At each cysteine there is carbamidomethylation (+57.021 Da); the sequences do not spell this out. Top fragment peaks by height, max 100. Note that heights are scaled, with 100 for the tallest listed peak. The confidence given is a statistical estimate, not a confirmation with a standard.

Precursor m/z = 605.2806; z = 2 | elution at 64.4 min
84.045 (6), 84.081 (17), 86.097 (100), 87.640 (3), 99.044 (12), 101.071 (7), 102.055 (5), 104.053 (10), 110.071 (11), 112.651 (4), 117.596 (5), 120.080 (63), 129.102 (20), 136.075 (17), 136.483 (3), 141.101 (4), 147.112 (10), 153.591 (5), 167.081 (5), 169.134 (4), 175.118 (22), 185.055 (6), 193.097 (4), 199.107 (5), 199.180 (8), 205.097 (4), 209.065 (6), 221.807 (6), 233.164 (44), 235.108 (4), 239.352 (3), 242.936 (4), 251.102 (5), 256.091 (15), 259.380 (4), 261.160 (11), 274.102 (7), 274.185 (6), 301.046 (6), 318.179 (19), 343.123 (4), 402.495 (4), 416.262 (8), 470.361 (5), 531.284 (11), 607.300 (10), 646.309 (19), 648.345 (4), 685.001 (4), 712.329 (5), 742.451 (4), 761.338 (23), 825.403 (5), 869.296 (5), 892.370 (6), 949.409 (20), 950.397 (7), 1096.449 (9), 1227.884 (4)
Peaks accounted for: immonium Q-NH3 (84.05), immonium L/I (86.10), immonium Q (101.07), immonium M (104.05), immonium F (120.08), y1 (175.12), internal FG (205.10), a2 (233.16), b2 (261.16), b3 (318.18), y3 (416.26), y4 (531.28), y5 (646.31), y6 (761.34), y7 (892.37), y8 (949.41), y9 (1096.45)
Candidates:
1. LFGMN[Deamidated]DDQIR	very high
Formula: C51H80N14O18S
Calculated monoisotopic mass: 1208.5496 Da
Error: -2.4 ppm
Matched intensity: 58%
Backbone bonds with an ion: 8 of 9
From protein: Putative Heavy metal efflux system, membrane fusion protein (NITMOv2_2615, A0A0K2GDK0)
Position in protein: 224-233
Taxon: Nitrospira moscoviensis

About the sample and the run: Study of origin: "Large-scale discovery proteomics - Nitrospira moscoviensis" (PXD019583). In terms of species, the sample is from Nitrospira moscoviensis. The sample: run type: fraction series; strain: M-1; genome: NZ_CP011801.1; material: cells; medium: NOB mineral salts medium with nitrite; setting: membrane bioreactor, steady state; extract: soluble protein fraction, high pH reversed-phase fractionated; fraction: high pH fraction 4. Digest: trypsin. The data come from Q Exactive.